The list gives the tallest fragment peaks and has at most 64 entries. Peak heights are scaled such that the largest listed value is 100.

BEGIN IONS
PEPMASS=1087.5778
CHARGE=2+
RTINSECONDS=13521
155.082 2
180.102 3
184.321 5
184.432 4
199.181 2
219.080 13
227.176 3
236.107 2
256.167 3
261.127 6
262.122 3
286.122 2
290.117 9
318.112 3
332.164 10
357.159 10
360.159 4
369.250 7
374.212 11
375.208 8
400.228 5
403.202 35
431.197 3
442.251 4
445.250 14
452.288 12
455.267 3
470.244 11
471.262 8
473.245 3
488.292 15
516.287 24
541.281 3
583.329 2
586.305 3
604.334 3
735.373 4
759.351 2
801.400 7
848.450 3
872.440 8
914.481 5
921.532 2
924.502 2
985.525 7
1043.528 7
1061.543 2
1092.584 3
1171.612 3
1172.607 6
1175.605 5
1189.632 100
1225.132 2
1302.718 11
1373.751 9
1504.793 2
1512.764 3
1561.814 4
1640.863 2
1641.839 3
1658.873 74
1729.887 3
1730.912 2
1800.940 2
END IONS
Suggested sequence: ILM(ox)AAPGMAIPPFIMNTLEK [high, 99%]
Modifications: oxidation on M3
Chemical formula: C99H164N22O26S3
Theoretical neutral mass: 2173.1349 Da
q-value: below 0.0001
Source protein: Sideroflexin-1 (Sfxn1, Q99JR1)
Location: 234-253
Ions assigned: internal PG = 155.082; a2 = 199.181; internal M(ox)A = 219.080; b2 = 227.176; internal LM(ox) = 261.127; internal PGM = 286.122; internal M(ox)AA = 290.117; internal LM(ox)A = 332.164; internal APGM = 357.159; b3 = 374.212; internal LM(ox)AA = 403.202; b4 = 445.250; b5-CH4SO = 452.288; internal IPPF = 455.267; internal PGMAI = 470.244; a5 = 488.292; b5 = 516.287; internal PPFIM = 586.305; y5 = 604.334; y6 = 735.373; b8 = 801.400; y7 = 848.450; b9 = 872.440; b10-CH4SO = 921.532; b10 = 985.525; y9 = 1092.584; y10-H2O = 1171.612; y10-NH3 = 1172.607; y10 = 1189.632; y11 = 1302.718; y12 = 1373.751; y13 = 1504.793; y14 = 1561.814; y15-H2O = 1640.863; y15-NH3 = 1641.839; y15 = 1658.873; y17 = 1800.940

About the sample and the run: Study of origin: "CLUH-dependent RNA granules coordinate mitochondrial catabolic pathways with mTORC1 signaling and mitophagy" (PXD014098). The sample derives from Mus musculus. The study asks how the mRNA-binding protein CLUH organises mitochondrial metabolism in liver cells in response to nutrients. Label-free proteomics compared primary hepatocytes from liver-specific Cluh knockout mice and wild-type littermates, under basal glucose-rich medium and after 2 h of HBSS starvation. The sample: material: primary hepatocytes; genotype: liver-specific Cluh knockout. Protein cleavage by trypsin. Fragment spectra were generated by HCD and measured on Q Exactive.